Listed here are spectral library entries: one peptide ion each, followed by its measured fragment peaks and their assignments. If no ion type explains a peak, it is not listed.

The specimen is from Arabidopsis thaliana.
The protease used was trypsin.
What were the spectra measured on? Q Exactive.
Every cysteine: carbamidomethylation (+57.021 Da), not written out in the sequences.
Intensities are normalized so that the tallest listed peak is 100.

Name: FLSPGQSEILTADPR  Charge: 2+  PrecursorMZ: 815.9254
120.081 14 Imm-F
175.119 15 y1
183.113 1 internal LS-H2O
201.123 4 internal LS
233.165 13 a2
255.145 4 y2-NH3
261.160 7 b2
272.172 100 y2
283.141 7 internal PGQ
370.173 4 y3-NH3
499.216 3 internal PGQSE
612.297 3 internal PGQSEI
672.366 4 y6
785.447 3 y7
914.489 1 y8
1001.527 5 y9
1186.610 2 y11
1283.663 3 y12
Est. probability: 0.99

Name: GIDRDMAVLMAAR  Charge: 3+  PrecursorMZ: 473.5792
104.053 19 Imm-M
112.087 7 Imm-R-NH3
143.118 19 a2
158.092 23 y1-NH3
175.119 72 y1
217.136 13 internal LM-CO
229.131 11 y2-NH3
245.132 5 internal LM
246.156 7 y2
300.169 18 y3-NH3
317.193 45 y3
448.233 100 y4
557.267 12 b5
561.318 80 y5
660.388 8 y6
688.308 21 b6
731.349 44 a7
759.344 65 b7
830.420 31 a8
858.411 32 b8
Est. probability: 0.99